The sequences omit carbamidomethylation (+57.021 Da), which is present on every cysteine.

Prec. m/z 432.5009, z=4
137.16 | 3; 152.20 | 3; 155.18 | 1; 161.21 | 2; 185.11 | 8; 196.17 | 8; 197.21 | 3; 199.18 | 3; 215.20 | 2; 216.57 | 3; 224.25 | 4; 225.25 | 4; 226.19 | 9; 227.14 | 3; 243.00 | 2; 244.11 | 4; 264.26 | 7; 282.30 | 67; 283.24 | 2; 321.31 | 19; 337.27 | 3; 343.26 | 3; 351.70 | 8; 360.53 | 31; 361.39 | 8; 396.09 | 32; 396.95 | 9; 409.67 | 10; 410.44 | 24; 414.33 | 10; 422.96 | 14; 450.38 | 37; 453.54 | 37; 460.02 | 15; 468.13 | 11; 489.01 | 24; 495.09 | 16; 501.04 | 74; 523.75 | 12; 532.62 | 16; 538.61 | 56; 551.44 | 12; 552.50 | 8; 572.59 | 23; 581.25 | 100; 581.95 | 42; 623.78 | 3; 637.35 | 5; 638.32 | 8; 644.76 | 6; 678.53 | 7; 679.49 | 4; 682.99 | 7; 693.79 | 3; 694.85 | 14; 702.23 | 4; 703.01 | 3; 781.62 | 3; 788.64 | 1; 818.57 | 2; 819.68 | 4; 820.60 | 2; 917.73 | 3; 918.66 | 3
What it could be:
  ILK[Label:13C(6)15N(2)]VDGFLNHQIDAK[Label:13C(6)15N(2)] | 99%
PTMs: a heavy SILAC label on K3 and a heavy SILAC label on K15; Elemental formula: C66[13C]12H127N17[15N]4O22; Calculated monoisotopic mass: 1725.9749 Da; Matched intensity: 24%; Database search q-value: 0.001; Species: Staphylococcus aureus; Precursor neutral mass: 1725.974 Da; Order not shown by the fragments: D5-F7, L8-N9, H10-Q11, I12-D13
Labelled peaks:
501.04 → y13(3+)
538.61 → y14(3+) or y9-18(2+)
360.53 → y6(2+)
422.96 → y11(3+)
226.19 → y2
682.99 → y12(2+)
637.35 → b11(2+)
137.16 → y1-18
199.18 → a2
781.62 → b7
155.18 → y1

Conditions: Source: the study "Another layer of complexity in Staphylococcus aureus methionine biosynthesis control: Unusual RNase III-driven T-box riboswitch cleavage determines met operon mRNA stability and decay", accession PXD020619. organism=Staphylococcus aureus subsp. aureus str. Newman. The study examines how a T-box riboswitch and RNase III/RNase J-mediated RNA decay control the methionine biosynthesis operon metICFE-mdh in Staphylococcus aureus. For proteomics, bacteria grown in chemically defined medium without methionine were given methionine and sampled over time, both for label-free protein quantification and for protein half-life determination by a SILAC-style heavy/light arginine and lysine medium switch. Recorded for this sample: strain: Newman; material: cells; medium: chemically defined medium without methionine; treatment: methionine addition after methionine deprivation; dose: 10 mM methionine. The peptides result from digestion with trypsin. Expect fragment mass errors of up to 0.5 m/z.